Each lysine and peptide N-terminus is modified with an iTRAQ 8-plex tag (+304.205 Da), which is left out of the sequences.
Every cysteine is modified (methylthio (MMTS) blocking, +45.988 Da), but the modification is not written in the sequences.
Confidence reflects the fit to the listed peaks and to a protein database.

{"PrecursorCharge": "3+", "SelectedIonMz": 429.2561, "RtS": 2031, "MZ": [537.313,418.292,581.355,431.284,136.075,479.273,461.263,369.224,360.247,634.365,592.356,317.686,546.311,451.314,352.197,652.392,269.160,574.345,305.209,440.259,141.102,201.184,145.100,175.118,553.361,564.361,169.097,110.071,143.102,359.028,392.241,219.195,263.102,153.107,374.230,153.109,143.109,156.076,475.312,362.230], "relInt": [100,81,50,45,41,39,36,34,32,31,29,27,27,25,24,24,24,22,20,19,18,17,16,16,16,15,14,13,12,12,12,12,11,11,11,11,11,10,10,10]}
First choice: LYAPPAPPR
Probability: 99%
Molecular formula: C54[13C]7H96N15[15N]O14 | Monoisotopic mass: 1284.7497 Da | Error: -2.5 ppm | Bonds covered: 7 of 8 | Neutral mass: 1284.746 Da | Order not fixed by the main ion series: none
Matched peaks: 175.118 y1, 369.224 y3, 440.259 y4, 537.313 y5, 269.160 y5^2+, 634.365 y6, 317.686 y6^2+, 418.292 b1, 581.355 b2, 652.392 b3, 352.197 y3-NH3, 553.361 a2, 141.102 int(AP-CO), 169.097 int(AP), 136.075 immonium Y, 305.209 cleaved tag

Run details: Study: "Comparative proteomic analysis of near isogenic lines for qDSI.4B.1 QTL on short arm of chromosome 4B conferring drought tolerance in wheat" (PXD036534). Material from Triticum aestivum was analysed. The sample: strain: near-isogenic line pair qDSI.4B.1-8; material: flag leaf; time: 7 days after anthesis; fraction: 8. Digestion: trypsin. Spectrometer: Q Exactive HF.